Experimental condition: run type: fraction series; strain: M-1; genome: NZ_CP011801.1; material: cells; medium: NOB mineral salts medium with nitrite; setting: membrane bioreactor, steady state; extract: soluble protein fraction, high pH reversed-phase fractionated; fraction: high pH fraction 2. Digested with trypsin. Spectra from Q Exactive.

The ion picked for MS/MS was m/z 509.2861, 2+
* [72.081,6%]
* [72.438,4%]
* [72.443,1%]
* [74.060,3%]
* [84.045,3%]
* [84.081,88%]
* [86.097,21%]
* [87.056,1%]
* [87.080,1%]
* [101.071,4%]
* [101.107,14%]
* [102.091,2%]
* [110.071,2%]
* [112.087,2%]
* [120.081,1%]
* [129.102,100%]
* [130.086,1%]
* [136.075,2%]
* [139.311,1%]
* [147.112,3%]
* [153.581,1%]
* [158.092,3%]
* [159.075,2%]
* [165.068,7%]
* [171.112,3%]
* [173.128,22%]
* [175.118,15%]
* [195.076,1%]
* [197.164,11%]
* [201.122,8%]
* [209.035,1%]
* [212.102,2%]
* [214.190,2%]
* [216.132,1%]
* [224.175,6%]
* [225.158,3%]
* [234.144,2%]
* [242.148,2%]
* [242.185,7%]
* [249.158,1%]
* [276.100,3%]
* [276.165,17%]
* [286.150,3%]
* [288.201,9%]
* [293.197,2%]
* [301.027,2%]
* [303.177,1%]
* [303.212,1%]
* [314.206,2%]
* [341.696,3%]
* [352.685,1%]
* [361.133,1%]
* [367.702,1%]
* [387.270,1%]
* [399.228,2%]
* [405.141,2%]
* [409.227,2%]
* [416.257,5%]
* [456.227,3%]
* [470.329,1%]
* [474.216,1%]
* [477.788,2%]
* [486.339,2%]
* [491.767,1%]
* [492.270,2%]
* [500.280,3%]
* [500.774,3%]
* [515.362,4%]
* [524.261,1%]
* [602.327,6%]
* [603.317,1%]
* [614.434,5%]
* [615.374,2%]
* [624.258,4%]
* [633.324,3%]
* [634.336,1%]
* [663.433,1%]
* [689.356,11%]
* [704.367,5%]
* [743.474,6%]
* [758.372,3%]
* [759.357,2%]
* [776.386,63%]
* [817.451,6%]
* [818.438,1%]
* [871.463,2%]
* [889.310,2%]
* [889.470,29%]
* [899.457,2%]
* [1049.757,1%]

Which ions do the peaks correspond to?
175.12 (y1) | 303.18 (y2) | 602.33 (y5) | 689.36 (y6) | 776.39 (y7) | 889.47 (y8) | 242.19 (b2) | 158.09 (y1-NH3) | 286.15 (y2-NH3) | 758.37 (y7-H2O) | 759.36 (y7-NH3) | 871.46 (y8-H2O) | 224.18 (b2-H2O) | 225.16 (b2-NH3) | 399.23 (b4-NH3) | 101.11 (a1) | 214.19 (a2) | 500.28 (precursor-H2O^2+) | 500.77 (precursor-NH3^2+) | 361.13 (internal-SSGE) | 84.05 (immonium E-H2O) | 84.08 (immonium K-NH3) | 86.10 (immonium L/I) | 101.07 (immonium Q) | 112.09 (immonium R-NH3)

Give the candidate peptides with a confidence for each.
1. KLSSGELQR (confidence 99%)

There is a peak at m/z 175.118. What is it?
The ion y1 gives the peak at m/z 175.118; it corresponds to the last residue (R), charge 1+.

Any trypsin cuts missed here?
Yes; the enzyme missed 1, after K1.